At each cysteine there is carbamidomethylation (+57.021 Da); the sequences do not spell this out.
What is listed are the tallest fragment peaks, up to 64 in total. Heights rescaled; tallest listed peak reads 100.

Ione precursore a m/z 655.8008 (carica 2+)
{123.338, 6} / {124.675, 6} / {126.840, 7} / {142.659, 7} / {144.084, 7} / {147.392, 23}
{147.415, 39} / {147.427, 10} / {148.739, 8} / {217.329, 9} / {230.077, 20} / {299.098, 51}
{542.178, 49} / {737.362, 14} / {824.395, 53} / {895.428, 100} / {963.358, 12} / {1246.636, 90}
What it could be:
1. NDSVASYSSQPR (90%)
Mods: none
Chemical formula: C53H83N17O22
Calculated mass: 1309.5899 Da
Precursor mass error: -2.1 ppm
Cleavages seen: 4 of 11
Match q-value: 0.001
Species: Trichoplusia ni
Observed mass: 1309.587 Da
Residues the ladder does not order: N1-D2, S3-V4, Y7-R12
Peak labels:
- y6, 737.36
- y7, 824.40
- y8, 895.43
- b2, 230.08
- b3-H2O, 299.10

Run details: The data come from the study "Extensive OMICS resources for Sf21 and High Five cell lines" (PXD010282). Organisms in this study: Spodoptera frugiperda and Trichoplusia ni. Conditions of this sample: strain: High Five; material: cells; extract: tryptic peptides, high pH reversed-phase prefractionated; method: MaxQuant Andromeda peak list, HCD FTMS. The sample was digested using trypsin. Fragment m/z values are singly charged equivalents where a charge could be assigned, and as recorded otherwise.